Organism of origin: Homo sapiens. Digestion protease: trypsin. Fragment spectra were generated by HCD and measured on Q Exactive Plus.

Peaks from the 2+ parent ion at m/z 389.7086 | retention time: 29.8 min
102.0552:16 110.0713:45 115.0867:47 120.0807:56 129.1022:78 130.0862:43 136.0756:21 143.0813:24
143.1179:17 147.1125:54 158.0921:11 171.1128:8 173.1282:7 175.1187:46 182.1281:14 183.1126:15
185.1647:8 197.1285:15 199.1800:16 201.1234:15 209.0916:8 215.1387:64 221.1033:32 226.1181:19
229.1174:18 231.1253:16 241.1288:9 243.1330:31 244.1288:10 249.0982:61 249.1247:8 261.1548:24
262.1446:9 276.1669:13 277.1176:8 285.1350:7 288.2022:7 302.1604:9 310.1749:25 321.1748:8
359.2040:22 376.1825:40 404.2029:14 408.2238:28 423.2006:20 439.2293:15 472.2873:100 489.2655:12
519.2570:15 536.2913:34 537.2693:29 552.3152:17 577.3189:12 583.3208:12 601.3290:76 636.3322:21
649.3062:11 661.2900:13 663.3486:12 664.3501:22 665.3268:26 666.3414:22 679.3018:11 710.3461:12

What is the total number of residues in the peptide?
Length: 7 residues.

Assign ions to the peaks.
- 147.1125: y1 +K
- 261.1548: y2 +N
- 408.2238: y3 +F
- 537.2693: y4 +E
- 636.3322: y5 +V
- 143.0813: b2 +AA
- 129.1022: y1-H2O
- 130.0862: y1-NH3
- 244.1288: y2-NH3
- 519.2570: y4-H2O
- 115.0867: a2
- 102.0552: Imm-E
- 120.0807: Imm-F

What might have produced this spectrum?
AAVEFNK
Probability: 0.99

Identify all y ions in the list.
y1, y2, y3, y4 and y5.

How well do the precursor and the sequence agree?
Calculated m/z: 389.7083; error: +0.7 ppm.

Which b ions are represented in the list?
b2.

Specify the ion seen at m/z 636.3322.
The peak at m/z 636.3322 comes from y5, that is, the last 5 residues (VEFNK), charge 1+.